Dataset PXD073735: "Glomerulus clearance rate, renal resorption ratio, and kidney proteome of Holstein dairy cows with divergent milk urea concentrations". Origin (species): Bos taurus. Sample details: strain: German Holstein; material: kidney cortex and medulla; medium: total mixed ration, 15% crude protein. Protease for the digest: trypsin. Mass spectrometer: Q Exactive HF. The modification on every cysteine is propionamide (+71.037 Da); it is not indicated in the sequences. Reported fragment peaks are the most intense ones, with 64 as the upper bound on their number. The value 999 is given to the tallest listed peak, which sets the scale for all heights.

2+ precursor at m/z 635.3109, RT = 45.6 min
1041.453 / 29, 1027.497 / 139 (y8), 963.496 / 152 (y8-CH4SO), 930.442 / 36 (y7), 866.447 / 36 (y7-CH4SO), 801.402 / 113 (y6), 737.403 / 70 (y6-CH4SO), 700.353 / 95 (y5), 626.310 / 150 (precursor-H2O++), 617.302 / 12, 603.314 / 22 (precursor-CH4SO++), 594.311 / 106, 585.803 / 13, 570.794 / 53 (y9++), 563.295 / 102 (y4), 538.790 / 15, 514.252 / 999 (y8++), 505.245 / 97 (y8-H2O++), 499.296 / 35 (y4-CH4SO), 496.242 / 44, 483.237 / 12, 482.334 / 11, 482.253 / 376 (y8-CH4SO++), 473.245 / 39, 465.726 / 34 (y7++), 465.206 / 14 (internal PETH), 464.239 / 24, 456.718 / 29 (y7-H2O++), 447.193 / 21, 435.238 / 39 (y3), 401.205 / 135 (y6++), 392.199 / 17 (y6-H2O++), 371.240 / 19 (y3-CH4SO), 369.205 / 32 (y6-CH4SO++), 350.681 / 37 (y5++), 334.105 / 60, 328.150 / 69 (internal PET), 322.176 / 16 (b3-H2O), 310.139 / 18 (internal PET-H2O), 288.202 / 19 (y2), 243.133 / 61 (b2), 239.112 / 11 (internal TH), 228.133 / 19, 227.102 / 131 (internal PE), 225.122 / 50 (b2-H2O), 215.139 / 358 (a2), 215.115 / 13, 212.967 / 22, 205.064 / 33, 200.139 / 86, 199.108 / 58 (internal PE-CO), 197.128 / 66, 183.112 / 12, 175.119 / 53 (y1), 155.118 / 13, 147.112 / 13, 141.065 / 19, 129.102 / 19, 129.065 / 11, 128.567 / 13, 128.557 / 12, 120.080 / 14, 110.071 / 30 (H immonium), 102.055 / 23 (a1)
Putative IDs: {"ELPETHQM[Oxidation]LR": 0.90}
PTMs: oxidation on M8; Molecular formula: C53H88N16O18S; Theoretical neutral mass: 1268.6183 Da; Precursor error: -8.7 ppm; Cleavages seen: 9 of 9; Species: Bos taurus; Order taken from the database: none